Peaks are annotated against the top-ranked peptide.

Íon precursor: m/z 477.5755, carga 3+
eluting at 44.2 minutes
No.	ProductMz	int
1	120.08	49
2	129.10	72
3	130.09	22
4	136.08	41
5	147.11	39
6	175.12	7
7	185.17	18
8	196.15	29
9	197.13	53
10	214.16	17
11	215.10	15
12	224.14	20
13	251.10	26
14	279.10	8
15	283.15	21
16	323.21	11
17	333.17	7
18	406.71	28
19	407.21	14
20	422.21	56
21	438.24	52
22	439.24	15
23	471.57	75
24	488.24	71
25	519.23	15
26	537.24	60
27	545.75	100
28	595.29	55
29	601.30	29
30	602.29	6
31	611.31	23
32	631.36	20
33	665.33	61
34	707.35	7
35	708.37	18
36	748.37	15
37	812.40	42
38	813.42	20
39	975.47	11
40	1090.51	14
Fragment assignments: 147.11 [y1], 422.21 [y4], 537.24 [y5], 665.33 [y6], 333.17 [y6++], 812.40 [y7], 406.71 [y7++], 975.47 [y8], 488.24 [y8++], 545.75 [y9++], 595.29 [y10++], 129.10 [y1-H2O], 130.09 [y1-NH3], 519.23 [y5-H2O], 224.14 [b2-H2O], 323.21 [b3-H2O], 438.24 [b4-H2O], 601.30 [b5-H2O], 602.29 [b5-NH3], 748.37 [b6-H2O], 214.16 [a2], 471.57 [prec-H2O+++], 215.10 [internal VD], 251.10 [internal DY-CO], 279.10 [internal DY], 439.24 [internal YFK], 120.08 [immonium F], 136.08 [immonium Y]
Putative IDs:
1) QLVDYFKDSGMK (99%)
Formula: C64H99N15O20S | Precursor mass error: +9.4 ppm | Share of listed intensity explained: 81% | Taxon: Homo sapiens | Stretches of unproven order: Q1-L2, S9-M11

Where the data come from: Organism of origin: Homo sapiens. The peptides come from proteins digested with trypsin. The peptide ions were fragmented by HCD.